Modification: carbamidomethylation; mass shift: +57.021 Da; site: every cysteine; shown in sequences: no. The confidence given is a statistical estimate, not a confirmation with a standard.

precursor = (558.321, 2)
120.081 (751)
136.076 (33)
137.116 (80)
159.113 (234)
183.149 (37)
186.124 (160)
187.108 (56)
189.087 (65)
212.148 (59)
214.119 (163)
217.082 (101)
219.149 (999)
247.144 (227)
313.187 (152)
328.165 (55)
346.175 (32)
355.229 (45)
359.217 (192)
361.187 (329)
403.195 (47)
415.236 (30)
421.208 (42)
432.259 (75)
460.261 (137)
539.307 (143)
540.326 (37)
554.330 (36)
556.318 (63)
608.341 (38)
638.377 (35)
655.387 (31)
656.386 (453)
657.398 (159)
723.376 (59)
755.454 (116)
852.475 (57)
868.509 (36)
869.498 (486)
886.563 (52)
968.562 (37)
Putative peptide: FVNVVPTFGK(+8)
How sure: 99%
Elemental formula: C48[13C]6H82N10[15N]2O13; Cleavages seen: 7 of 9; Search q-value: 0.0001; Source protein: Ubiquitin-like FUBI-ribosomal protein eS30 fusion protein (FAU, P62861); Precursor neutral mass: 1114.627 Da; Residues the ladder does not order: V5-P6, G9-K10
Ions assigned: 212.15: y2, 359.22: y3, 755.45: y7, 869.50: y8, 968.56: y9, 247.14: b2, 361.19: b3, 460.26: b4, 656.39: b6, 137.12: y1-H2O, 539.31: y5-H2O, 852.48: y8-NH3, 219.15: a2, 432.26: a4, 186.12: internal VN-CO, 214.12: internal VN, 313.19: internal VNV, 328.17: internal PTF-H2O, 346.18: internal PTF, 403.20: internal PTFG, 120.08: imm F

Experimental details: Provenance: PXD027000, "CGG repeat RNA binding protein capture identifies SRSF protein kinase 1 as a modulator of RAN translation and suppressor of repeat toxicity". The sample is from Homo sapiens. Recorded for this sample: strain: HEK293T; material: cells; extract: FLAG pull-down of PP7-tagged RNA. The digest was prepared with trypsin. Fragmentation by HCD; spectra measured on Orbitrap Fusion.